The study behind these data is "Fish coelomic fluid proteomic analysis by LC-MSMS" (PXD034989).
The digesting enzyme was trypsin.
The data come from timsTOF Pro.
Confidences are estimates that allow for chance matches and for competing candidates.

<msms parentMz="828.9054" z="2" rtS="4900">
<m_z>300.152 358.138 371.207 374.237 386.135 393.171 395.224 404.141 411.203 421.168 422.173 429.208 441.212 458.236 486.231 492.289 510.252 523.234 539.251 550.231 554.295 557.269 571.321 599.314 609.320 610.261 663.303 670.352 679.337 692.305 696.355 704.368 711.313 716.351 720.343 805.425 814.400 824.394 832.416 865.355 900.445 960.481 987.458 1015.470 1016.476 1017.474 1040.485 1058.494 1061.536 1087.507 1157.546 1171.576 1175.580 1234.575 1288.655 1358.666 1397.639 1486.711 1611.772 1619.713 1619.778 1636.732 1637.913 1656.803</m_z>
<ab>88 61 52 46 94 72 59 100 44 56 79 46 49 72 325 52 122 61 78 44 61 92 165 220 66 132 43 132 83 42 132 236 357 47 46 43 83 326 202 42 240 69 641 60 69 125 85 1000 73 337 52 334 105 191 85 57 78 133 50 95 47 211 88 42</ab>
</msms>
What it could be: {"GLEWIAYITSDSSSK": "99%"}
PTMs: none | Calculated mass: 1655.8043 Da | Bond coverage: 9 of 14 | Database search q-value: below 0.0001 | Neutral mass: 1655.796 Da
What each peak is: 1058.494 (y10), 987.458 (y9), 711.313 (y7), 1171.576 (y11), 824.394 (y8), 486.231 (b4), 599.314 (b5), 571.321 (a5), 1486.711 (y13), 670.352 (b6), 610.261 (y6), 300.152 (b3), 1040.485 (y10-H2O), 679.337 (y12²⁺), 458.236 (a4), 523.234 (y5), 371.207 (internal WIA), 429.208 (internal LEW), 411.203 (internal LEW-H2O), 1656.803 (prec)